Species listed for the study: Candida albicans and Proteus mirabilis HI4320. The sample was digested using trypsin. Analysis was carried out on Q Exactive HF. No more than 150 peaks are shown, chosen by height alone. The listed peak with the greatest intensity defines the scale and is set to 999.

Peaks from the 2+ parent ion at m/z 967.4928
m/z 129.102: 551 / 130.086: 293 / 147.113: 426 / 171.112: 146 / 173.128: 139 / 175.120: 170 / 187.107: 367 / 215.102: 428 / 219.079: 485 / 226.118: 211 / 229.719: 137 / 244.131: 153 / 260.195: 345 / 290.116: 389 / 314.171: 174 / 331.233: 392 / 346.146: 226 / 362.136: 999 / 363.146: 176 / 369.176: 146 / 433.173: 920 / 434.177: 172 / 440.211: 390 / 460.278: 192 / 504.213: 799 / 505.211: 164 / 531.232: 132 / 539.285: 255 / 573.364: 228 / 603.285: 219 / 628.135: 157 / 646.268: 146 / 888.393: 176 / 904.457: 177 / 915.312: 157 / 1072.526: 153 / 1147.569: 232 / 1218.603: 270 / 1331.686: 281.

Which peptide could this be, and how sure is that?
DVM[Oxidation]AAVLADKTDDIEALK, near certain

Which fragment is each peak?
129.102 y1-H2O, 130.086 y1-NH3, 147.113 y1, 171.112 AV internal, 187.107 a2, 215.102 b2, 219.079 M[Oxidation]A internal, 260.195 y2, 290.116 M[Oxidation]AA internal, 314.171 IEA internal, 331.233 y3, 362.136 b3, 369.176 b4-CH4SO, 433.173 b4, 434.177 b4 13C, 440.211 b5-CH4SO, 460.278 y4, 504.213 b5, 573.364 y5, 603.285 b6, 904.457 y8, 1147.569 y10, 1218.603 y11, 1331.686 y12

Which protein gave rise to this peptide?
Elongation factor Ts (tsf, B4F2D2, Proteus mirabilis), residues 97 to 114.